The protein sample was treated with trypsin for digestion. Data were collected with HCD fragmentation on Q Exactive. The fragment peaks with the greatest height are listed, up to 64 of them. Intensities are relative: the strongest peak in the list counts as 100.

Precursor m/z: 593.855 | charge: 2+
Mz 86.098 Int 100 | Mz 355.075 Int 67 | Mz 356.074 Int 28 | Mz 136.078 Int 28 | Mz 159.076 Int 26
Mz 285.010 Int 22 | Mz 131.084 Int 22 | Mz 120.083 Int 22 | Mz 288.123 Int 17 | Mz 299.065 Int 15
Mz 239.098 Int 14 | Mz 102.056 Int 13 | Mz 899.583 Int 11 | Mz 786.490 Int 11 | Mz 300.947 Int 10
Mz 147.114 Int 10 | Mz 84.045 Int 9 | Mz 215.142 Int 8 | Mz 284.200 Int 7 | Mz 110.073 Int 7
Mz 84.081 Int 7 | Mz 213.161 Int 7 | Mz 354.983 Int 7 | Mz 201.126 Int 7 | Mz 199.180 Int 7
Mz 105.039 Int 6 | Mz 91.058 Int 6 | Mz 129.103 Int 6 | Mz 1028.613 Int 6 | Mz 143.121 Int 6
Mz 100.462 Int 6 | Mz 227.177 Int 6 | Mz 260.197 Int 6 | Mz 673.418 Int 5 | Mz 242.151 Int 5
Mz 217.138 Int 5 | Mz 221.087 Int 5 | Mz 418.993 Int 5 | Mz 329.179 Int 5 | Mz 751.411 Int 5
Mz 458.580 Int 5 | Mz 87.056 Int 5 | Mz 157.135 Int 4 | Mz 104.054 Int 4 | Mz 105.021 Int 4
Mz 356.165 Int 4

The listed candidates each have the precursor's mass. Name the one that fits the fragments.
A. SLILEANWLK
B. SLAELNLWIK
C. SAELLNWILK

The answer is C. How many b and y ions does each candidate match? 3 for A, 4 for B and 7 for C.

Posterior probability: 99%
Fragment matches: y1 +K (147.114); y2 +L (260.197); y6 (786.490); y7 +L (899.583); y8 +E (1028.613); b2 +SA (159.076); b3 +E (288.123); y1-H2O (129.103); a2 (131.084); imm. E-H2O (84.045); imm. K-NH3 (84.081); imm. L/I (86.098); imm. N (87.056); imm. E (102.056)